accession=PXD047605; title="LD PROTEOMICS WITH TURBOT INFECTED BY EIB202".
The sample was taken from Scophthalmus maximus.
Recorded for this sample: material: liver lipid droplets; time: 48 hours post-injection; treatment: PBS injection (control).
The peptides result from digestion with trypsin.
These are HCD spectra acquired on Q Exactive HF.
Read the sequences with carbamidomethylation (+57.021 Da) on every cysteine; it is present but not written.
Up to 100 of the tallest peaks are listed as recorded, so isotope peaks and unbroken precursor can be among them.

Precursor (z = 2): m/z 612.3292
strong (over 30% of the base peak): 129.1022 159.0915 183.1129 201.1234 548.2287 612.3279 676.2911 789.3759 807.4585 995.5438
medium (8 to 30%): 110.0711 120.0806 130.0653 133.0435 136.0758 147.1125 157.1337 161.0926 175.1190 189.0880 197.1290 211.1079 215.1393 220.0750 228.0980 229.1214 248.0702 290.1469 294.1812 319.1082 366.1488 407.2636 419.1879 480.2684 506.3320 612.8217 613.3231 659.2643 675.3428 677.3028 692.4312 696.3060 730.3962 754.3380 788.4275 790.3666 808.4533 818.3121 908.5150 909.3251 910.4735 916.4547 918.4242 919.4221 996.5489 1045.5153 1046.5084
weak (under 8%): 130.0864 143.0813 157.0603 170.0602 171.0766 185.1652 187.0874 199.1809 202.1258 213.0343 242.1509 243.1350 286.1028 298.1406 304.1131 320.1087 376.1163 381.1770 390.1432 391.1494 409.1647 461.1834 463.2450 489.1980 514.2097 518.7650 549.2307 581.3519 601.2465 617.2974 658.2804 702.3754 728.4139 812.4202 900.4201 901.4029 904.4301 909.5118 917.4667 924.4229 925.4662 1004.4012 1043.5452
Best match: EVSTDSVVLFK - 99%
Chemical formula: C55H90N12O19; Mass error: -0.5 ppm; Explained intensity: 35%; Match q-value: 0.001; Measured neutral mass: 1222.644 Da; Termini: one end was not made by the enzyme
Fragment matches: 201.1234 [a2+], 995.5438 [y9+], 129.1022 [y1-H2O+], 807.4585 [y7+], 612.3279 [precursor++], 692.4312 [y6+], 996.5489 [y9+ iso1], 147.1125 [y1+], 120.0806 [immonium F], 407.2636 [y3+], 908.5150 [y8+], 294.1812 [y2+], 506.3320 [y4+], 211.1079 [b2-H2O+], 298.1406 [b3-H2O+], 130.0864 [y1-NH3+], 202.1258 [a2+ iso1], 909.5118 [y8+ iso1], 286.1028 [STD-H2O internal], 304.1131 [STD internal], 514.2097 [b5-H2O+], 601.2465 [b6-H2O+]